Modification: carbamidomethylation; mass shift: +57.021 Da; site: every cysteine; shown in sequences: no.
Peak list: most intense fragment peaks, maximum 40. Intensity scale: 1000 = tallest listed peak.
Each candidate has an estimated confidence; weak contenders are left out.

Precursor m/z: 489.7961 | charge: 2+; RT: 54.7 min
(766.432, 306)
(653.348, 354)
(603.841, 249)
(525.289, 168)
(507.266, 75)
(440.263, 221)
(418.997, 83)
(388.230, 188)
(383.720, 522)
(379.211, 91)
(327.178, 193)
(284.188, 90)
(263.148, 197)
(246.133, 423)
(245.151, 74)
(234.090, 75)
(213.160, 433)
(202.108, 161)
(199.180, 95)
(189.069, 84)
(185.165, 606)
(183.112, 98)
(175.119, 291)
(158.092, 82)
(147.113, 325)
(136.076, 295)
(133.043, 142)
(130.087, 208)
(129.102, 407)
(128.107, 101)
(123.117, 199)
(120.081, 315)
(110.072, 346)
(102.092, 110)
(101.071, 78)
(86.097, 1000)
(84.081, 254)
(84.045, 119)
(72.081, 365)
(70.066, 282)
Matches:
- VLLGAHGVGR, 99%
PTMs: none
Formula: C43H75N15O11
Calculated mass: 977.5770 Da
Precursor error: +0.6 ppm
Share of listed intensity explained: 55%
Bond coverage: 6 of 9
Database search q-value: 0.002
From protein: Peripheral plasma membrane protein CASK (Cask, O70589)
Species: Mus musculus
Observed mass: 977.578 Da
Specificity: one end was not made by the enzyme
Fragment assignments: 86.10 is imm(L/I) | 185.17 is a2 | 383.72 is y8++ | 213.16 is b2 | 72.08 is imm(V) | 653.35 is y7 | 110.07 is imm(H) | 766.43 is y8 | 175.12 is y1 | 440.26 is y9++ | 263.15 is y5++ | 327.18 is y7++ | 388.23 is y4 | 525.29 is y5 | 379.21 is LGAH internal | 158.09 is y1-NH3

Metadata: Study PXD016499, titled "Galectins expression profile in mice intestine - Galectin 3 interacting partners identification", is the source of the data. The sample material stems from Mus musculus. Sample conditions: strain: C57BL/6; material: jejunum enterocytes. The proteins underwent trypsin digestion. Ion dissociation was performed by HCD.